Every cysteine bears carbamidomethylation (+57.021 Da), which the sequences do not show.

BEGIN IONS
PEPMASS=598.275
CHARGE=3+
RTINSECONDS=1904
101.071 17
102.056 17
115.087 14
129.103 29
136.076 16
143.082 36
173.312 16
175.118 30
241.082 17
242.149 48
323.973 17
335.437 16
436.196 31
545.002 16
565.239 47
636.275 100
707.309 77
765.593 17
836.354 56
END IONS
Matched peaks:
ion	m/z
y5	636.275
y6	707.309
y7	836.354
b3	242.149
y4	565.239
b2	143.082
y3	436.196
y1	175.118
Imm-Q	101.071
Imm-E	102.056
a2	115.087
Best match: AAVATTQGEQEAAETCR (near certain, 99%)
Formula: C70H117N23O30S | Intensity explained: 77% | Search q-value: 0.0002 | Protein: Nucleolar complex protein 2 homolog (Noc2l, Q9WV70) | Precursor neutral mass: 1791.803 Da

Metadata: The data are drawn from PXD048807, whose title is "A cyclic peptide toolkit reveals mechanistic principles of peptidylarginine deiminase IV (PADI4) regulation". Sample: Mus musculus. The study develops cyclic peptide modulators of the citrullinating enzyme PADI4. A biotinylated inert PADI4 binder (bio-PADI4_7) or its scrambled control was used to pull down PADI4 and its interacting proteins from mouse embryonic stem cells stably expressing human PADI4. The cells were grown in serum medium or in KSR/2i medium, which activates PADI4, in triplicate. Protease used: trypsin. Measured on Q Exactive (HCD).